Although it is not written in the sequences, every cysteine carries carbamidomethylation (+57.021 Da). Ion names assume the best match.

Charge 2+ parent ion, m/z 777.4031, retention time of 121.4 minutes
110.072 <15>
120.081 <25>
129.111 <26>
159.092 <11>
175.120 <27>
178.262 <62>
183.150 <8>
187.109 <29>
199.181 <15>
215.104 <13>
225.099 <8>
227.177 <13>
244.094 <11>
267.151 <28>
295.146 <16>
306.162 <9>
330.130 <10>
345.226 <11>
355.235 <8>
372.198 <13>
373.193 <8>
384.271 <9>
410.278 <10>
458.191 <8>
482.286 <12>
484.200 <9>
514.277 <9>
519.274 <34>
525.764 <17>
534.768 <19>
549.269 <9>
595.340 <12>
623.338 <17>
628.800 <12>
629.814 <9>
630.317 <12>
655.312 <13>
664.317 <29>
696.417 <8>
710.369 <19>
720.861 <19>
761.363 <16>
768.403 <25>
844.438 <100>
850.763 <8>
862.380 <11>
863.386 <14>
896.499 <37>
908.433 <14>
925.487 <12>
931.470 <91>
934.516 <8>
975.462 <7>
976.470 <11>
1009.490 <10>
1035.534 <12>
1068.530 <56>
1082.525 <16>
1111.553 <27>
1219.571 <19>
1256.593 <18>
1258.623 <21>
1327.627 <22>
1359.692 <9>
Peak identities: 175.12: y(1) | 519.27: y(5) | 844.44: y(8) | 931.47: y(9) | 1068.53: y(10) | 534.77: y(10)++ | 1256.59: y(12) | 628.80: y(12)++ | 1327.63: y(13) | 664.32: y(13)++ | 720.86: y(14)++ | 227.18: b(2) | 355.24: b(4) | 623.34: b(6) | 710.37: b(7) | 1035.53: b(10) | 525.76: y(10)-H2O++ | 655.31: y(13)-H2O++ | 199.18: a(2) | 595.34: a(6) | 768.40: precursor-H2O++ | 187.11: internal DV-CO | 215.10: internal DV | 225.10: internal HS | 373.19: internal LAGM | 110.07: Imm-H
Candidate sequences:
* ILAGMHSPLDVMGGR (confidence 0.99)
Formula: C66H112N20O19S2
Precursor error: +4.0 ppm
Explained intensity: 53%
Backbone bonds with an ion: 9 of 14
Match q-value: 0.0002
From protein: Phosphatase protein (RHE_CH03318, Q2K504)
Residues: 359-373

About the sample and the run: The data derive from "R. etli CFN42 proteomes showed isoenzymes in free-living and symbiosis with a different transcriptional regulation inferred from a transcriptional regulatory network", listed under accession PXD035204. Sampled organism(s): Rhizobium etli CFN 42. Sample conditions: strain: CFN42; material: bacteroids from root nodules; setting: symbiosis with Phaseolus vulgaris; time: 18 days post-inoculation. Proteolytic enzyme: trypsin. MS instrument: LTQ | fragmentation: HCD.